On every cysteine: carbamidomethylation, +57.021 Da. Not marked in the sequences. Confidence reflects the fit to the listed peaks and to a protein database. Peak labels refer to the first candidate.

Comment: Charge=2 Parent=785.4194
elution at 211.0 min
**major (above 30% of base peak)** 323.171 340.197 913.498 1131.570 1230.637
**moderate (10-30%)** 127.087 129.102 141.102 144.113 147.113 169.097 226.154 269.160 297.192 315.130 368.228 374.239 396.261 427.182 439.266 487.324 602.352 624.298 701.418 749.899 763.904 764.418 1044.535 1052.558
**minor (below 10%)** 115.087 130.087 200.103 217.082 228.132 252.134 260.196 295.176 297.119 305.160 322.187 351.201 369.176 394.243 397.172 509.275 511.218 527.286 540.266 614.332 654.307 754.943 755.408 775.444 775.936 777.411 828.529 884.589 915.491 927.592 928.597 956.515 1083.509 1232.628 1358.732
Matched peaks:
y1 +K	147.113
y2 +L	260.196
y3 +N	374.239
y4 +L	487.324
y5 +D	602.352
y6 +V	701.418
y8 +PD	913.498
y9 +M	1044.535
y10 +S	1131.570
y11 +V	1230.637
y12 +K	1358.732
b3 +(carb)-APK	340.197
b4 +V	439.266
b10	1083.509
y1-H2O	129.102
y1-NH3	130.087
b3-H2O	322.187
b3-NH3	323.171
b5-NH3	509.275
internal-PK	226.154
internal-LN	228.132
internal-PDVD	427.182
internal-PDVDL	540.266
internal-PDVDLN	654.307
Match: (carb)-APKVSMPDVDLNLK [95%] or APK(carb)VSMPDVDLNLK [5%]
The peaks do not settle the modification site.
Elemental formula: C68H116N18O22S
Mass error: +0.6 ppm
Taxon: Homo sapiens
Precursor neutral mass: 1568.824 Da
Order not shown by the fragments: A1-P2, P7-D8

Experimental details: The sample under study is from Homo sapiens. Experimental condition: strain: LoVo. The protein sample was treated with trypsin for digestion. The technique used to fragment the peptides was HCD.